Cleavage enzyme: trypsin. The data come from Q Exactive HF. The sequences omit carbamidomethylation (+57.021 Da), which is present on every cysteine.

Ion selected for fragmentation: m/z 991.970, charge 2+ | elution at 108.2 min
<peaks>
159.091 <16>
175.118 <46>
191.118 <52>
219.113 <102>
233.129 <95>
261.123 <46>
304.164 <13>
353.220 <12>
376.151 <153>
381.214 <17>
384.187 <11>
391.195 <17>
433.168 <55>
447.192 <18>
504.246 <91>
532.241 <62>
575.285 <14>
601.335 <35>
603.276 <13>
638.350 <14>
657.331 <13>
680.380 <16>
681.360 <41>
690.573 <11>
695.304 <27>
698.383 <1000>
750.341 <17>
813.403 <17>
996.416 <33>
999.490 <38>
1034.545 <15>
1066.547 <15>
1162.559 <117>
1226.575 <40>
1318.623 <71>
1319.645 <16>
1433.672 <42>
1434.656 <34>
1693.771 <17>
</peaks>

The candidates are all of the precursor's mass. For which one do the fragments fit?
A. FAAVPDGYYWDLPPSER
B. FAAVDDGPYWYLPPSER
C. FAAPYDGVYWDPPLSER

(C)
Matching the b and y ions to the spectrum gives 9 for A, 7 for B and 12 for C.

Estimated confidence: 0.99
Annotation:
159.091,imm. W
175.118,y1
191.118,a2
219.113,b2
233.129,internal-PY-CO
261.123,internal-PY
304.164,y2
376.151,internal-PYD
391.195,y3
433.168,internal-PYDG
532.241,internal-PYDGV
601.335,y5
680.380,y6-H2O
681.360,y6-NH3
695.304,internal-PYDGVY
698.383,y6
813.403,y7
999.490,y8
1162.559,y9
1318.623,y11
1433.672,y12
1693.771,y14